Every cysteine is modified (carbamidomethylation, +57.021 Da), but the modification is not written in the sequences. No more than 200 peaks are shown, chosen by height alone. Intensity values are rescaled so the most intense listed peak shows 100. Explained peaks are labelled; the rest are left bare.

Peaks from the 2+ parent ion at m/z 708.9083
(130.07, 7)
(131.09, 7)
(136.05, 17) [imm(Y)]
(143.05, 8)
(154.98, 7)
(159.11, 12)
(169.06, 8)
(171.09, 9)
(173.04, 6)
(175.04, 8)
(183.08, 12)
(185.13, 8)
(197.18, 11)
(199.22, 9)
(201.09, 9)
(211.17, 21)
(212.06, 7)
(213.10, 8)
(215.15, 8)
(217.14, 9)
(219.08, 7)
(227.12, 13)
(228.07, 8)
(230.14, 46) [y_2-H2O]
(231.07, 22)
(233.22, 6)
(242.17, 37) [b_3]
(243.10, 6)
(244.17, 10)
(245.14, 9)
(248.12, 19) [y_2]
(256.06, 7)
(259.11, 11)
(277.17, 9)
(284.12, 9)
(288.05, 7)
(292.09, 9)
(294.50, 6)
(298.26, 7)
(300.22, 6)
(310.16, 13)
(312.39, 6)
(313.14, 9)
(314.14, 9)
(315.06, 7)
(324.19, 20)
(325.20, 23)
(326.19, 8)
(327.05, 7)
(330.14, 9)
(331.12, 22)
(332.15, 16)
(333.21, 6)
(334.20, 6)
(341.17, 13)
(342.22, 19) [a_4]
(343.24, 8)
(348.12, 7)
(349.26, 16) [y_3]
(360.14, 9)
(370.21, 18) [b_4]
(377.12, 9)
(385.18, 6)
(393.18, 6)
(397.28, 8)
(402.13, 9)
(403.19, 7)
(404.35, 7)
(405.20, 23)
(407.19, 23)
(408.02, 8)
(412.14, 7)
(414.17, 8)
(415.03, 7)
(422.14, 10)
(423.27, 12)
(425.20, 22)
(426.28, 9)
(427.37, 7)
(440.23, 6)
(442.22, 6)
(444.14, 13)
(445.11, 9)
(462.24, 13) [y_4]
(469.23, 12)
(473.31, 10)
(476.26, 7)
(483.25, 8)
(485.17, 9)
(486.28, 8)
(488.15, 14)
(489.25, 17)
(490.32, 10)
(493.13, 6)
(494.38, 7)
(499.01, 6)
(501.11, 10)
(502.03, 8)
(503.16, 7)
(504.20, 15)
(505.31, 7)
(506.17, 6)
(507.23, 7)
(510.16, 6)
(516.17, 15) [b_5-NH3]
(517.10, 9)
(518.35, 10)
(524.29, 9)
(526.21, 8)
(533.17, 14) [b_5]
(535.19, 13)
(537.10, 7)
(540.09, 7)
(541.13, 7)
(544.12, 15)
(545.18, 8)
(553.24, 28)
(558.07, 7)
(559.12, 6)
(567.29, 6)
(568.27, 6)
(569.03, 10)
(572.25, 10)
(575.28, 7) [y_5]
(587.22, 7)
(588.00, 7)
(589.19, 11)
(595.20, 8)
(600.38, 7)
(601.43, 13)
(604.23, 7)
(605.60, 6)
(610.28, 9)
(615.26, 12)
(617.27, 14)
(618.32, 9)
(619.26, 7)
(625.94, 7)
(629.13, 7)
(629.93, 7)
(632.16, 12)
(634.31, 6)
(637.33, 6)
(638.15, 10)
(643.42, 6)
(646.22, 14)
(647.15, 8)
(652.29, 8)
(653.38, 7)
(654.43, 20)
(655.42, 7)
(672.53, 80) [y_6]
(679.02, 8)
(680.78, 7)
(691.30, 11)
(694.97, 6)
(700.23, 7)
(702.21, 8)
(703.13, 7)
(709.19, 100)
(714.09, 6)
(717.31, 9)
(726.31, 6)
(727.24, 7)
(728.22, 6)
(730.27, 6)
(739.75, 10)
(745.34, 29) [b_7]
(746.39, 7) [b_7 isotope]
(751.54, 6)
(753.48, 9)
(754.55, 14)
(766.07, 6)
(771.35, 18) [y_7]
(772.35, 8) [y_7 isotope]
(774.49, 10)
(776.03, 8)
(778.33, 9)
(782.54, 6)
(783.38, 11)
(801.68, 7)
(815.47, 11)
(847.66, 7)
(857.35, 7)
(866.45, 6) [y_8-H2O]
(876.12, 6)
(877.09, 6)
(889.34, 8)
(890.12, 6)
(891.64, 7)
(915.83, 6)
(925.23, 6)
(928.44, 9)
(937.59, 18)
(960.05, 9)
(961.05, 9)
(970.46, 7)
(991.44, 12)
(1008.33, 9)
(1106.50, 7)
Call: GALQYLVPILTQT - 99%
Modifications: none; Formula: C66H109N15O19; Calculated monoisotopic mass: 1415.8024 Da; Mass error: -0.3 ppm; Explained intensity: 17%; Bonds covered: 9 of 12; Measured neutral mass: 1415.802 Da; Specificity: one end was not made by the enzyme

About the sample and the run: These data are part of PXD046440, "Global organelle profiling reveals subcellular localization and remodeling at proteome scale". Species in the dataset: Homo sapiens and Human coronavirus OC43. The study maps the subcellular location of human proteins by immuno-capture of organelles and subcellular structures from HEK293 cells carrying CRISPR-introduced endogenous tags, followed by mass spectrometry. It also profiles how protein localization changes after infection with coronavirus OC43. A centrifugation-based nuclear/organelle/cytosol fractionation complements the immunoprecipitations. Proteins were proteolysed with trypsin. Measured on Orbitrap Fusion Lumos (HCD). Fragment m/z values are accurate only to about 0.5.